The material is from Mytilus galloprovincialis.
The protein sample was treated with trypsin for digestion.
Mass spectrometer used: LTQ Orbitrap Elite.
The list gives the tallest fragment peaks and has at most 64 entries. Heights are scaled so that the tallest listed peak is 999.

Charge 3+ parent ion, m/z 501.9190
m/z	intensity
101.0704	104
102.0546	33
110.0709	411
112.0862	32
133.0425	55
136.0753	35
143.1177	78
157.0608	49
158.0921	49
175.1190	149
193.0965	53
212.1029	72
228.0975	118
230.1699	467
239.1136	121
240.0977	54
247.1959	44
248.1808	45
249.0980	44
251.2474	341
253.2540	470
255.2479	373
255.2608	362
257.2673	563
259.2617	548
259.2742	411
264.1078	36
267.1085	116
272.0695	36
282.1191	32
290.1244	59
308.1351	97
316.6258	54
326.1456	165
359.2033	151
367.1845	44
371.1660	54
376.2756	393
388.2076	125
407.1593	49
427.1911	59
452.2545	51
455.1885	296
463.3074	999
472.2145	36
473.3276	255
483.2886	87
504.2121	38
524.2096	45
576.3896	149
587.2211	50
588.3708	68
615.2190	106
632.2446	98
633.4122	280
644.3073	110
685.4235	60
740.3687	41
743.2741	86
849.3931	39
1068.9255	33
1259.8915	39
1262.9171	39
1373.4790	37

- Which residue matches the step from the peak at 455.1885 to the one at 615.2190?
  For a gap of 160.0305, the match is cysteine (C) with carbamidomethylation, with residue mass 160.0306.

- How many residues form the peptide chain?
  It has 11 residues.

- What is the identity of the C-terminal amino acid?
  K, that is, lysine.

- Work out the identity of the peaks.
    101.0704 imm. Q
  102.0546 imm. E
  110.0709 imm. H
  133.0425 imm. C(cam)
  228.0975 b4^2
  230.1699 whole tag
  308.1351 b3-H2O
  326.1456 b3
  376.2756 y1
  427.1911 a4
  455.1885 b4
  463.3074 y2
  576.3896 y3
  587.2211 a5
  615.2190 b5
  633.4122 y4
  743.2741 b6

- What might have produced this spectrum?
  STHEC[Carbamidomethyl]QQGISK[TMT6plex] (99%)

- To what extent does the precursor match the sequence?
  Error +0.1 ppm vs. calculated m/z 501.9190.

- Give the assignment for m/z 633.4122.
  m/z 633.4122 is labelled y4, which refers to the last 4 residues (GISK), charge 1+.

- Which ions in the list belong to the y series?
  y1, y2, y3 and y4.

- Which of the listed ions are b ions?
  b3, b4, b5 and b6.